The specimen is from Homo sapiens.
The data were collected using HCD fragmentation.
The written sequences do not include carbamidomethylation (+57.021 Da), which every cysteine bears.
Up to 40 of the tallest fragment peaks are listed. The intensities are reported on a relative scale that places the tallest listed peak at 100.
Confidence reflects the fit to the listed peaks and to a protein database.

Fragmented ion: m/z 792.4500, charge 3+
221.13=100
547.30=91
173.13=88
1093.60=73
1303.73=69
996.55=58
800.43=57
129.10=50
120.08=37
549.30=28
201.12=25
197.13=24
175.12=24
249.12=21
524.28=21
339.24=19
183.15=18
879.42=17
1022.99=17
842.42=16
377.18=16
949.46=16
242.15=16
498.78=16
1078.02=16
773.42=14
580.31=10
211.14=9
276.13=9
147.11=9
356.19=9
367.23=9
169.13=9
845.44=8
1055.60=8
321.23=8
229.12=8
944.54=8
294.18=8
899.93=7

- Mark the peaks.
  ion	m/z
y1 +R	175.12
y4 +TFT	524.28
y6 +YL	800.43
y8 +PV	996.55
y8²⁺	498.78
y9 +P	1093.60
y9²⁺	547.30
y11 +PL	1303.73
b2 +TF	249.12
b3 +Q	377.18
b7	845.44
a2	221.13
internal PV-CO	169.13
internal PL-CO	183.15
internal PV	197.13
internal PL	211.14
internal QL	242.15
internal FQ	276.13
internal PPV	294.18
internal KPL	339.24
internal LQN	356.19
imm. F	120.08

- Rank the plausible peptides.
  TFQLQNIVKPLPPVYLTFTR - 99%

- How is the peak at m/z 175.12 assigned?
  The ion observed at m/z 175.12 is y1. It represents the last residue (R), charge 1+.

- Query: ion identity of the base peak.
  m/z 221.13 represents a2, namely the first 2 residues (TF), charge 1+, minus CO.

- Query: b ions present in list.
  b2, b3 and b7.